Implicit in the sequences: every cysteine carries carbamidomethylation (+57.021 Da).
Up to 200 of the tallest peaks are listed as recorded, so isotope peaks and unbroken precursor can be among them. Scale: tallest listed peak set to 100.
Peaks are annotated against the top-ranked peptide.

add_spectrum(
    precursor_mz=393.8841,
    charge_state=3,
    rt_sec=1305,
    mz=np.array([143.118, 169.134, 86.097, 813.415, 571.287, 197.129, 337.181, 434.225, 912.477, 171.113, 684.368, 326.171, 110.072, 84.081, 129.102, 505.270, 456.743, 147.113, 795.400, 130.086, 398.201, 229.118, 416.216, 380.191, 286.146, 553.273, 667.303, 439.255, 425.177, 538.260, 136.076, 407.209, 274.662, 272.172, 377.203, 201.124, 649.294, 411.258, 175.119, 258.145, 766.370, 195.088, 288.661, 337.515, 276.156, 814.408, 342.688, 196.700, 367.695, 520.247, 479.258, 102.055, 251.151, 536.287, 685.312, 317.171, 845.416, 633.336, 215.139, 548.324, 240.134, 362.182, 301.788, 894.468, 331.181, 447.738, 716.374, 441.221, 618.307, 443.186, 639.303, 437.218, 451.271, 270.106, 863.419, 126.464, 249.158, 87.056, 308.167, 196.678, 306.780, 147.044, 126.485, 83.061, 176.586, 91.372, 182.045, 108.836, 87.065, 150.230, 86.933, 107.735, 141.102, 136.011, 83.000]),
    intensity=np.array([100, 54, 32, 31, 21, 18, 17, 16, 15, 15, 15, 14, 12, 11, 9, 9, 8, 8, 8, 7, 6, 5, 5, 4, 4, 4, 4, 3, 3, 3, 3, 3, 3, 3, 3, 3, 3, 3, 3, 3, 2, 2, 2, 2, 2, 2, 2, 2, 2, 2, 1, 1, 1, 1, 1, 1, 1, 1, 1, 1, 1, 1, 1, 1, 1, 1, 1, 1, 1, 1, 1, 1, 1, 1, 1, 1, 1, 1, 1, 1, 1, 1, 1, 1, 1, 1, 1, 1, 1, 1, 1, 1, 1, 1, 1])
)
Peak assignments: 143.118 -> a2 | 169.134 -> internal PV-CO | 86.097 -> L/I immonium | 813.415 -> y7 | 571.287 -> y5 | 197.129 -> internal PV | 337.181 -> y9+++ | 434.225 -> y4 | 912.477 -> y8 | 171.113 -> b2 | 684.368 -> y6 | 326.171 -> internal PVE | 110.072 -> H immonium | 84.081 -> K-NH3 immonium | 129.102 -> y1-H2O | 505.270 -> y9++ | 456.743 -> y8++ | 147.113 -> y1 | 795.400 -> y7-H2O | 130.086 -> y1-NH3 | 398.201 -> y7-H2O++ | 229.118 -> internal VE | 416.216 -> y4-H2O | 380.191 -> internal EIH | 286.146 -> y5++ | 553.273 -> y5-H2O | 439.255 -> internal IPVE | 425.177 -> internal HGTE | 407.209 -> y7++ | 377.203 -> y3 | 201.124 -> internal VE-CO | 258.145 -> y2-H2O | 195.088 -> internal HG | 337.515 -> y9+++ 13C | 276.156 -> y2 | 342.688 -> y6++ | 479.258 -> internal VEIH | 102.055 -> E immonium | 251.151 -> internal IH | 633.336 -> internal PVEIHG | 362.182 -> internal EIH-H2O | 894.468 -> y8-H2O | 447.738 -> y8-H2O++ | 437.218 -> internal EIHG
Putative peptide: GIPVEIHGTEK
Certainty: very strong
Molecular formula: C52H86N14O17; Bonds covered: 9 of 10; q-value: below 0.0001; Protein match: DNA topoisomerase 2 (SMACR_01010, A0A8S8ZW60); Taxon: Sordaria macrospora; Observed mass: 1178.630 Da

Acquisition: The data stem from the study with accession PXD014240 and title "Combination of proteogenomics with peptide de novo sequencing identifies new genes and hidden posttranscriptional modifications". Source species: Sordaria macrospora. Sample details: strain: R19027 (wild type); genotype: wild type; genome: PRJNA391581; material: mycelium; time: 7 days; medium: BMM liquid medium; method: trypsin digestion, pH 8. The proteins underwent trypsin digestion.